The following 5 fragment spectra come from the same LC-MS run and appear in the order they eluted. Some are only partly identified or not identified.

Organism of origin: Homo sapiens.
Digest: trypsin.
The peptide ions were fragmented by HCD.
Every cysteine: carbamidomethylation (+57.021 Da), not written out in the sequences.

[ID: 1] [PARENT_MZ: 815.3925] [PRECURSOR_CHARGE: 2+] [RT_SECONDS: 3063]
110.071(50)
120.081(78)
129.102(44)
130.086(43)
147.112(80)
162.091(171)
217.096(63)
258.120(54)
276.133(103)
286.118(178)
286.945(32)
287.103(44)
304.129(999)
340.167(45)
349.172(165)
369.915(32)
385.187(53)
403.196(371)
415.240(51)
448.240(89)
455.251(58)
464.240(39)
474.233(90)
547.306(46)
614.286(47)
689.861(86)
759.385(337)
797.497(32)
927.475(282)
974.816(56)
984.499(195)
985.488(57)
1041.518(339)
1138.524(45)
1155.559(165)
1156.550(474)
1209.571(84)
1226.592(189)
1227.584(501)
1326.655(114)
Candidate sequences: {"(carb)-FNVANGGPAPDVVSDK": "99%"}
Molecular formula: C70H108N20O25; Theoretical neutral mass: 1628.7794 Da; Intensity explained: 37%; Bonds covered: 10 of 15; Species: Homo sapiens
Interpreted peaks: 1041.52 y11+; 759.39 y7+; 927.48 y9+; 984.50 y10+; 1226.59 y13+; 1155.56 y12+; 349.17 y3+; 448.24 y4+; 1209.57 y13-NH3+; 147.11 y1+; 120.08 imm F; 547.31 y5+; 1138.52 y12-NH3+; 129.10 y1-H2O+; 130.09 y1-NH3+; 464.24 y9++

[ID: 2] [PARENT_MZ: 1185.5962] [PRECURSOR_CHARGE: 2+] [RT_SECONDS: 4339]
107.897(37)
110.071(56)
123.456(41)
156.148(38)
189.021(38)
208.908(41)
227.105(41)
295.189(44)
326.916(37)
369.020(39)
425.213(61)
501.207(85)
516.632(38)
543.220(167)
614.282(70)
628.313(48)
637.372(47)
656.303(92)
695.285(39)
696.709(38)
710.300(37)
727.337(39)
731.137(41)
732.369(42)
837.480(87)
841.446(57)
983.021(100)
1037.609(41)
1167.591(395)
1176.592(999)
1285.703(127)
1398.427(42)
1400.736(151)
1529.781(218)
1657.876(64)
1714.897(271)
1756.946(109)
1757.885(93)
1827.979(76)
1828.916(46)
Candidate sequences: {"(ac)-EFSHLGKEDFTSLSLVLYSR": "99%"}
Molecular formula: C108H164N26O34; Theoretical neutral mass: 2369.1903 Da; Intensity explained: 60%; Bonds covered: 9 of 19; Species: Homo sapiens
Interpreted peaks: 1176.59 precursor-H2O++; 1714.90 y15+; 1529.78 y13+; 543.22 b4+; 1400.74 y12+; 1285.70 y11+; 983.02 y17++; 656.30 b5+; 837.48 y7+; 1827.98 y16+; 1657.88 y14+; 425.21 y3+; 110.07 imm H

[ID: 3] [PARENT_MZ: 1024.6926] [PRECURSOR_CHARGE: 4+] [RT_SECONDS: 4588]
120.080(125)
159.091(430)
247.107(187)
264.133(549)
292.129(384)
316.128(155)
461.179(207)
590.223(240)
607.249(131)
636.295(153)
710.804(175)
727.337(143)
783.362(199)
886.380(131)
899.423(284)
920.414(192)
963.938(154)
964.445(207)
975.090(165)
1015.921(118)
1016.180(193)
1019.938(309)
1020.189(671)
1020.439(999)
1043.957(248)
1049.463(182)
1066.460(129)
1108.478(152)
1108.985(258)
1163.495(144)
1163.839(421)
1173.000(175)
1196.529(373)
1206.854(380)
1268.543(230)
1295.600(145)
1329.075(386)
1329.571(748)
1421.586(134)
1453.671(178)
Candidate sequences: {"QYWEYQFQHQPSQEECEGSSLSAVFEHFAMMQR as its M+1 isotope": "75%"}
Interpreted peaks: 1020.44 precursor-NH3++++ isotope; 1329.57 y23++ isotope; 1020.19 precursor-NH3++++; 264.13 a2+; 159.09 imm W; 1163.84 y29+++ isotope; 1329.08 y23++; 292.13 b2+; 1196.53 y9+; 1019.94 precursor-H2O++++; 899.42 y16++; 1108.99 y19++ isotope; 1043.96 y18++; 590.22 b4-NH3+; 1268.54 y31+++; 964.45 y17++ isotope; 461.18 b3-NH3+; 783.36 y6+; 920.41 y7+; 1049.46 y8+; 1453.67 y12+; 1173.00 y20++; 710.80 b10-H2O++; 316.13 int. WE; 963.94 y17++; 636.30 y5+; 1108.48 y19++; 1295.60 y10+; 1163.50 y29+++; 727.34 y12++; 1421.59 b10-NH3+; 607.25 b4+; 886.38 y23+++; 1066.46 y27+++; 120.08 imm F

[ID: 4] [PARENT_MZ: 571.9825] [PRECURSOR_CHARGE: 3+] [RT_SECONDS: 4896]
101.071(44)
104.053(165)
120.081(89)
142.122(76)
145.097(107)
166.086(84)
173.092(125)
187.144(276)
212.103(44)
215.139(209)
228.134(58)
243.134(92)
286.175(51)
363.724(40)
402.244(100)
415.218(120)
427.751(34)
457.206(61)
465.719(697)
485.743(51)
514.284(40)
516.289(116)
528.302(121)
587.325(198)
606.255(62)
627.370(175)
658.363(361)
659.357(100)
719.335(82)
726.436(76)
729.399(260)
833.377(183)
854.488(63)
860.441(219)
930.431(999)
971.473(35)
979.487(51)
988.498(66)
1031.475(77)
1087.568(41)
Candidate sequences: {"TAIEIVVQMAAANGIGR": "99%"}
Molecular formula: C73H128N22O23S; Theoretical neutral mass: 1712.9243 Da; Intensity explained: 48%; Bonds covered: 12 of 16; Species: Homo sapiens
Interpreted peaks: 658.36 y7+; 729.40 y8+; 860.44 y9+; 215.14 int. IE-CO; 587.33 y6+; 627.37 b6+; 104.05 imm M; 173.09 b2+; 528.30 b5+; 415.22 b4+; 516.29 y5+; 145.10 a2+; 402.24 y4+; 243.13 int. IE; 726.44 b7+; 988.50 y10+; 854.49 b8+; 228.13 int. VQ; 286.18 b3+; 101.07 imm Q; 1087.57 y11+; 971.47 y10-NH3+

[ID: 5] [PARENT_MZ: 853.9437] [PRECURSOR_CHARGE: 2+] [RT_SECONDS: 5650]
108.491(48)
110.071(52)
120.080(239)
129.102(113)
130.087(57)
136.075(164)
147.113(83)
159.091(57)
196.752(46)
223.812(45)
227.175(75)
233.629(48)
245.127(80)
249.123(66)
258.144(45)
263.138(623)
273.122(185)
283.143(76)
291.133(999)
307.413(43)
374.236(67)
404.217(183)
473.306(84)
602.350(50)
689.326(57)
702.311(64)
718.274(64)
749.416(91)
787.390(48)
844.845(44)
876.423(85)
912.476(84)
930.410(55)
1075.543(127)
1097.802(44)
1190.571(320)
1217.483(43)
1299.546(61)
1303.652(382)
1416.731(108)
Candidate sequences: {"(ac)-TFIIDYYFEVVQK": "90%"}
Molecular formula: C84H119N15O23; Theoretical neutral mass: 1705.8603 Da; Intensity explained: 78%; Bonds covered: 10 of 12; Species: Homo sapiens
Interpreted peaks: 291.13 b2+; 263.14 a2+; 1303.65 y10+; 1190.57 y9+; 120.08 imm F; 273.12 b2-H2O+; 404.22 b3+; 136.08 imm Y; 1075.54 y8+; 129.10 y1-H2O+; 1416.73 y11+; 749.42 y6+; 473.31 y4+; 912.48 y7+; 147.11 y1+; 227.18 int. II; 374.24 y3+; 130.09 y1-NH3+; 602.35 y5+; 258.14 y2-NH3+